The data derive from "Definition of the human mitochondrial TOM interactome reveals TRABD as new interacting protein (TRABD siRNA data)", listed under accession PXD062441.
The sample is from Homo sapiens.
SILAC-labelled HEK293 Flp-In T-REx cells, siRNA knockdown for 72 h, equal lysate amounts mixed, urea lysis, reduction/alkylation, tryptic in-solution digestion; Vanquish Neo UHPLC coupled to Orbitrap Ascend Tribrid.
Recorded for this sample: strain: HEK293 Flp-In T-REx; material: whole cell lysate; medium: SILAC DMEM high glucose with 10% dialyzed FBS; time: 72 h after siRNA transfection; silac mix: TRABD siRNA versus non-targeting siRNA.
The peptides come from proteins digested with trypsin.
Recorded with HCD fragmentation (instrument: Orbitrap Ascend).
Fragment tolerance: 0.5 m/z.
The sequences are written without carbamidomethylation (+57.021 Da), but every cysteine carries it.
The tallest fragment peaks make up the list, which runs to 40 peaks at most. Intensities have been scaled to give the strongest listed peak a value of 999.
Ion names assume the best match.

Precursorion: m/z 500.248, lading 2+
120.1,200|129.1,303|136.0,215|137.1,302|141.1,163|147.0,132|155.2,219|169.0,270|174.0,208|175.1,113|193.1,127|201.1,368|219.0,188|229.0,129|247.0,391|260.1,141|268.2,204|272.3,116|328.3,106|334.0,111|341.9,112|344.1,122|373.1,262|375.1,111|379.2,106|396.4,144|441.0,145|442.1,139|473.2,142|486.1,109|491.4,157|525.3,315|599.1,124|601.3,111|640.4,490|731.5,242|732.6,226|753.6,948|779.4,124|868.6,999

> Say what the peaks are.
y1 +K(+8.01) (155.2), y2 +L (268.2), y3 +Q (396.4), y4 +E (525.3), y5 +D (640.4), y6 +L (753.6), y7 +D (868.6), b2 +MD (247.0), y1-H2O (137.1), y3-NH3 (379.2), b2-H2O (229.0), a2 (219.0), prec-H2O²⁺ (491.4)

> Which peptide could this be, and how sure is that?
MDLDEQLK(+8.01)
Chance of being right: 99%
Runners-up: none found

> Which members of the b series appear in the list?
b2.

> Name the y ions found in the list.
y1, y2, y3, y4, y5, y6 and y7.